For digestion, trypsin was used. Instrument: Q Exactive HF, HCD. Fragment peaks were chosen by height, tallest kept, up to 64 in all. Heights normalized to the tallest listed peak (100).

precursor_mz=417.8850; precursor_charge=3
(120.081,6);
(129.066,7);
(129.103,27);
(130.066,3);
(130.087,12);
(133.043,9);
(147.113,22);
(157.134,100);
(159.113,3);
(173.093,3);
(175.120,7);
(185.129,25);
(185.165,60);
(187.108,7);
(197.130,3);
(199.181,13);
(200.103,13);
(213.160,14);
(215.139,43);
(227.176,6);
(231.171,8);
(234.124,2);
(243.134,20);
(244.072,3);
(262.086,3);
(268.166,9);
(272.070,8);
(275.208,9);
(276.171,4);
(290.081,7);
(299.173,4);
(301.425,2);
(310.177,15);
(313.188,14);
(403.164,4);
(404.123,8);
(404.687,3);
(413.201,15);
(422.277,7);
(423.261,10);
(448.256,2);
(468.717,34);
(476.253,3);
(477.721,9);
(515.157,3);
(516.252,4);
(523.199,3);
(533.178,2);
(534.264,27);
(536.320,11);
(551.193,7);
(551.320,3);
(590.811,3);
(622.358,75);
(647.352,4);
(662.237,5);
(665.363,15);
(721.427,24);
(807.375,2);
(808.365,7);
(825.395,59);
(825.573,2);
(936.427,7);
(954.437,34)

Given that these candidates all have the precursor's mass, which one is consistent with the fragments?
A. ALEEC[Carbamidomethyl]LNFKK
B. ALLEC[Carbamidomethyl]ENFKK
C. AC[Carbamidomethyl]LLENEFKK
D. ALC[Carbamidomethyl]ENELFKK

Candidate B. Compare the matched b and y ions: 7 for A, 12 for B, 6 for C and 6 for D.

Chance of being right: 99%
Ions assigned: 120.081: immonium F; 129.103: y1-H2O; 130.087: y1-NH3; 133.043: immonium C(cam); 147.113: y1; 157.134: a2; 185.129: b2; 199.181: internal LL-CO; 215.139: internal LE-CO; 227.176: internal LL; 243.134: internal LE; 262.086: internal EC[Carbamidomethyl]-CO; 272.070: internal EC[Carbamidomethyl]-H2O; 275.208: y2; 276.171: internal FK; 290.081: internal EC[Carbamidomethyl]; 403.164: internal LEC[Carbamidomethyl]; 404.123: internal C[Carbamidomethyl]EN; 404.687: y6-NH3++; 413.201: y6++; 422.277: y3; 468.717: y7-H2O++; 477.721: y7++; 516.252: internal LLEC[Carbamidomethyl]; 534.264: y8++; 536.320: y4; 551.193: internal C[Carbamidomethyl]ENF; 590.811: y9++; 647.352: y5-H2O; 665.363: y5; 808.365: y6-NH3; 825.395: y6; 936.427: y7-H2O; 954.437: y7
Apparently also in the isolation window: LVAQLYK [z=2] - 213.160: b2; 310.177: y2; 423.261: y3; 551.320: y4; 622.358: y5; 721.427: y6